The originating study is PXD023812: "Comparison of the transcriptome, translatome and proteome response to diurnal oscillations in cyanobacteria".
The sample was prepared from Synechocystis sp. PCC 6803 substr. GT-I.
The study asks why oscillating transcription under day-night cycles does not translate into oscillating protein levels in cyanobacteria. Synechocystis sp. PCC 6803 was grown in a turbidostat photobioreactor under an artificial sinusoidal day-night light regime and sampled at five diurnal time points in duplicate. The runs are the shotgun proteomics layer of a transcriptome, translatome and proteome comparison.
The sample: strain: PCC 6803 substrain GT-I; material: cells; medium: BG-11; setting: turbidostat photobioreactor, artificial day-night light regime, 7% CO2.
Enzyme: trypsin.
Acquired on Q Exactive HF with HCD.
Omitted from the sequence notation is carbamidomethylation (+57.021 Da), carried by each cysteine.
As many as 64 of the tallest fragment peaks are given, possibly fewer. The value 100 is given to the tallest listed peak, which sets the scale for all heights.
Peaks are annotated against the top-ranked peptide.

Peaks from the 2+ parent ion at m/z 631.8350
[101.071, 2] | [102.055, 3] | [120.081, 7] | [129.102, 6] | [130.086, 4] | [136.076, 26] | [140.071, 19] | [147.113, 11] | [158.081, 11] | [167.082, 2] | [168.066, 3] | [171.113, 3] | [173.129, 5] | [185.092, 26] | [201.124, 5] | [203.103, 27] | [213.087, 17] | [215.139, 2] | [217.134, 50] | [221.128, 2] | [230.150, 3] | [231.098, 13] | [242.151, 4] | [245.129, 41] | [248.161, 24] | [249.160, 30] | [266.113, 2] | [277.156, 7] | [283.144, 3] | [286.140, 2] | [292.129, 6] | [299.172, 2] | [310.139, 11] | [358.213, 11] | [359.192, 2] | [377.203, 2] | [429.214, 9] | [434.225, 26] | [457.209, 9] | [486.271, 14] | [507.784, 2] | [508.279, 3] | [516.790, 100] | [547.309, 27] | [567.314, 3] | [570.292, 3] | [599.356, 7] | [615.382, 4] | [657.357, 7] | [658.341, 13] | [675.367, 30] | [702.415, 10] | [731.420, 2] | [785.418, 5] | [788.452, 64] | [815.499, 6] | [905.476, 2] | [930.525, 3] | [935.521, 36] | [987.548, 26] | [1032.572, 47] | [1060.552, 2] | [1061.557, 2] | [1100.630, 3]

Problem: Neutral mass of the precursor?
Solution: The m/z less the proton mass (1.00728), all multiplied by 2, is 1261.655 Da.

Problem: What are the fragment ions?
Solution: 147.11 [y1 +K] | 248.16 [y2 +T] | 377.20 [y3 +E] | 434.23 [y4 +G] | 547.31 [y5 +I] | 675.37 [y6 +Q] | 788.45 [y7 +L] | 935.52 [y8 +F] | 1032.57 [y9 +P] | 516.79 [y9++] | 567.31 [y10++ +T] | 231.10 [b2 +ET] | 129.10 [y1-H2O] | 130.09 [y1-NH3] | 230.15 [y2-H2O] | 359.19 [y3-H2O] | 657.36 [y6-H2O] | 658.34 [y6-NH3] | 507.78 [y9-H2O++] | 508.28 [y9-NH3++] | 213.09 [b2-H2O] | 310.14 [b3-H2O] | 457.21 [b4-H2O] | 570.29 [b5-H2O] | 102.06 [a1] | 203.10 [a2] | 171.11 [internal-IG] | 217.13 [internal-PF-CO] | 242.15 [internal-LQ] | 245.13 [internal-PF] | 299.17 [internal-QIG] | 358.21 [internal-PFL] | 486.27 [internal-PFLQ] | 599.36 [internal-PFLQI] | 101.07 [Q immonium] | 120.08 [F immonium]

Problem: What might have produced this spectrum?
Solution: ETPFLQIGETK (99%)

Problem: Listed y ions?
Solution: y1, y2, y3, y4, y5, y6, y7, y8, y9 and y10.

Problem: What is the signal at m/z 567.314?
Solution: What appears at m/z 567.314 is y10++, namely the last 10 residues (TPFLQIGETK), charge 2+.

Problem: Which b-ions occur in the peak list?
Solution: b2.

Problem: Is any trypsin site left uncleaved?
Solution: Missed sites: 0.